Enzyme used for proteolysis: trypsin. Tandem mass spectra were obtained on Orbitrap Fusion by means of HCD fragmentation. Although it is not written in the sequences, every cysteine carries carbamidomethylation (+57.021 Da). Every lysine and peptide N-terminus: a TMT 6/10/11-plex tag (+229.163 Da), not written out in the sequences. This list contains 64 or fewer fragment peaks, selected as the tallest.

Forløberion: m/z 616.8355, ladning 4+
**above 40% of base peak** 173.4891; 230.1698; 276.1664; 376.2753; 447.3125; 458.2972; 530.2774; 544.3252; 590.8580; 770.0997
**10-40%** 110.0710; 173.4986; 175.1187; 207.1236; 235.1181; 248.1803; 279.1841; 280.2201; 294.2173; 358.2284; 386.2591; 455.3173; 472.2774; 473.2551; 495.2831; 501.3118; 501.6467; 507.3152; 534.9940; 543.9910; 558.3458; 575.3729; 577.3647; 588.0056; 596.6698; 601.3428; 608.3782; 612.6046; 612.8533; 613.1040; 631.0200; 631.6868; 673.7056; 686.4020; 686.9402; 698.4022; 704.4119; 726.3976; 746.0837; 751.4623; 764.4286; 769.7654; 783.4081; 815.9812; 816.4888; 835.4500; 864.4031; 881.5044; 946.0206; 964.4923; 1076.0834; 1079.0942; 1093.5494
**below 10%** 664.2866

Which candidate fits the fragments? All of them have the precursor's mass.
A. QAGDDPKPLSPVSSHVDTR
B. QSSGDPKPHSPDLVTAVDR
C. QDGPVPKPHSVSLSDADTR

C

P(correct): 0.99
Identified fragments: 110.07 H immonium; 175.12 y1; 230.17 tag ion; 276.17 y2; 358.23 b1; 472.28 b9(3+); 473.26 b2; 530.28 b3; 590.86 b7(2+); 664.29 y6; 698.40 a5; 726.40 b5; 864.40 y8
Probably co-isolated: KLAEKDEEMEQAK (4+), giving 376.28 y1; 447.31 y2; 575.37 y3; 704.41 y4; 835.45 y5; 964.49 y6